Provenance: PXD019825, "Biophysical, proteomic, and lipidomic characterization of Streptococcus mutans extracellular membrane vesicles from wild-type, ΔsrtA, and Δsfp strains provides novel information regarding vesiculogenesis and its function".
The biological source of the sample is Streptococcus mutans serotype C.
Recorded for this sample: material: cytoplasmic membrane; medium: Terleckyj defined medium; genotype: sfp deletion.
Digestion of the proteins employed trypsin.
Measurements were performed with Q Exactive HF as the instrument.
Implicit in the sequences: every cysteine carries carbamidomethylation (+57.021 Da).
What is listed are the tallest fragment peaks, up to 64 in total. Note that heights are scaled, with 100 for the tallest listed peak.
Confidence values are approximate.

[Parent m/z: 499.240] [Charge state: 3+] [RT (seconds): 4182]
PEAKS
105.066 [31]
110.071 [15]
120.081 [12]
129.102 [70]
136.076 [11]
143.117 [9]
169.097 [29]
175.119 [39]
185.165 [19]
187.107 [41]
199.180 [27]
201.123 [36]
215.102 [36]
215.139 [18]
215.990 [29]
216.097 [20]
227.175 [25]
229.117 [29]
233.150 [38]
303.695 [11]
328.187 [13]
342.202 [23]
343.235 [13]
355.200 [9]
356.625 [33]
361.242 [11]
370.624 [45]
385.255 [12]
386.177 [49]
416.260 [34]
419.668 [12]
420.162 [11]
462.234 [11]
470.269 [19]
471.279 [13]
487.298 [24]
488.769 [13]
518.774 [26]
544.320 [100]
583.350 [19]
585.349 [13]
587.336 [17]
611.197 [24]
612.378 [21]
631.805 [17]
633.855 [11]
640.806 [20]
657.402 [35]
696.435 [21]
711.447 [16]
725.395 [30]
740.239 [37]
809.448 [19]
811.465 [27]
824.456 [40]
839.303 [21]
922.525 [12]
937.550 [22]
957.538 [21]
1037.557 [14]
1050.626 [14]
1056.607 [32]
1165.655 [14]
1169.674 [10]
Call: SQEDIEVLGAGALR with a calcium ion in place of two protons (+37.947 Da); the site is not settled (prob. 90%)
Protein: Probable nitronate monooxygenase (fabK, A0AAX1K2D7); Protein positions: 253-266; Neutral mass: 1494.698 Da
Peak identities:
m/z 175.12: y_1+
m/z 216.10: b_2+
m/z 416.26: y_4+
m/z 462.23: y_9++
m/z 470.27: y_5-NH3+
m/z 487.30: y_5+
m/z 518.77: y_10++
m/z 544.32: y_6+
m/z 631.81: y_12-H2O++
m/z 640.81: y_12++
m/z 657.40: y_7+
m/z 740.24: b_6+
m/z 839.30: b_7+